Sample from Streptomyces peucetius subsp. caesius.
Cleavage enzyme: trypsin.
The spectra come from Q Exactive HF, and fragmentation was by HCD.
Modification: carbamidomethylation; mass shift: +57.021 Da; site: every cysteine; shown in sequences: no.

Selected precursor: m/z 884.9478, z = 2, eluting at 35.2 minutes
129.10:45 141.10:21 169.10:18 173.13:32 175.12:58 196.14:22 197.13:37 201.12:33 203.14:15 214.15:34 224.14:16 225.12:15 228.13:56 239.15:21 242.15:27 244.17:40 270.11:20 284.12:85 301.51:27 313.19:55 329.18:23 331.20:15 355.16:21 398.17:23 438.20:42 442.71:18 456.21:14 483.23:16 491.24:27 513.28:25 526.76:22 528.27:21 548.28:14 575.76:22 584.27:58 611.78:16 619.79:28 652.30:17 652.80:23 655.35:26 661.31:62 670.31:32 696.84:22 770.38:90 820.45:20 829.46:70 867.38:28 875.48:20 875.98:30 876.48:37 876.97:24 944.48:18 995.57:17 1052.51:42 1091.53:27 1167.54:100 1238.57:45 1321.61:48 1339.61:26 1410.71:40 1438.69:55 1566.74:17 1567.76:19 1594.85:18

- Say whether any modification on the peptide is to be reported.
  None.

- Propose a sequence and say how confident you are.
  VRQEAADNPADATVQIA, probability 99%

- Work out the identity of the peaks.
  203.14 is y2; 331.20 is y3; 513.28 is b4; 655.35 is b6; 770.38 is b7; 442.71 is b8^2+; 491.24 is b9^2+; 1052.51 is b10; 526.76 is b10^2+; 1167.54 is b11; 584.27 is b11^2+; 1238.57 is b12; 619.79 is b12^2+; 1339.61 is b13; 670.31 is b13^2+; 1438.69 is b14; 1566.74 is b15; 313.19 is y3-18; 239.15 is b2-17; 867.38 is b8-17; 575.76 is b11-17^2+; 1321.61 is b13-18; 661.31 is b13-18^2+; 141.10 is int(PA-28); 169.10 is int(PA); 173.13 is int(TV-28); 201.12 is int(TV); 214.15 is int(QI-28); 228.13 is int(VQ); 242.15 is int(QI); 284.12 is int(PAD); 329.18 is int(TVQ); 355.16 is int(PADA); 398.17 is int(ADNP); 456.21 is int(PADAT)

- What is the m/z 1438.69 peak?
  The identity of the m/z 1438.69 peak is b14: the first 14 residues (VRQEAADNPADATV), charge 1+.